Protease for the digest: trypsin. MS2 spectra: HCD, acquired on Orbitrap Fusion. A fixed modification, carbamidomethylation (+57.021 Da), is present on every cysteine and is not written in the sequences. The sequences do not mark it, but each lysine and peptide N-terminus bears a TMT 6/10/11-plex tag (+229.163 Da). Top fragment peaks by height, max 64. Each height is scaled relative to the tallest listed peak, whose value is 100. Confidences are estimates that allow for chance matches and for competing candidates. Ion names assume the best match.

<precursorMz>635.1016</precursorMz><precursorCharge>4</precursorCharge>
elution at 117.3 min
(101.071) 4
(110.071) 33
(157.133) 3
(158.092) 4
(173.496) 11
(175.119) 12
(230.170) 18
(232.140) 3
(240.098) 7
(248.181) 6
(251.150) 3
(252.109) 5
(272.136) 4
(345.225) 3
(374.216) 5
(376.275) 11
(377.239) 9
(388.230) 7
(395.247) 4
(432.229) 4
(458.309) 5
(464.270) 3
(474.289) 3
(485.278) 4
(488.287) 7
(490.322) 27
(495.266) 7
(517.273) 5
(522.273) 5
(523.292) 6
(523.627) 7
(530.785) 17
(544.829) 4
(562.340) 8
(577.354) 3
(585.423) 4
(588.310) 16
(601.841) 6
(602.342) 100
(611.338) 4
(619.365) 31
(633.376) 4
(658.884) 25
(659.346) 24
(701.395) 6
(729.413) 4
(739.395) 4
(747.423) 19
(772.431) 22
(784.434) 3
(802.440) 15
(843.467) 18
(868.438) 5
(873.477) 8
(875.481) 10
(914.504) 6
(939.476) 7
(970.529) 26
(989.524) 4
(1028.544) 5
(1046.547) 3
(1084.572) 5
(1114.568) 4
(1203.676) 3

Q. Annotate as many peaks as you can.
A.
H immonium: 110.071
y1-NH3: 158.092
y1: 175.119
cleaved tag: 230.170
y2: 232.140
int IH: 251.150
int HN: 252.109
y3: 345.225
b3++: 395.247
b2: 432.229
y4: 458.309
b8+++: 485.278
b4++: 488.287
b9+++: 523.292
b9+++ isotope: 523.627
b5++: 544.829
b6++: 602.342
b7++: 658.884
y12-NH3++: 659.346
y6: 701.395
b9++: 784.434
y7: 802.440
y8: 873.477
y9: 970.529
y10: 1084.572
b6: 1203.676

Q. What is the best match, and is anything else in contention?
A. SDKWIDIHNPATNELIGR (0.99)
Probably mixed in: FLEQQNAALAAEVNR, charge 3, m/z 635.01; its peaks: y3 388.230, b2 490.322, y4 517.273, y5 588.310, b3 619.365, b4 747.423, y7 772.431, y8 843.467, b5 875.481, y9 914.504, b6 989.524, y10 1028.544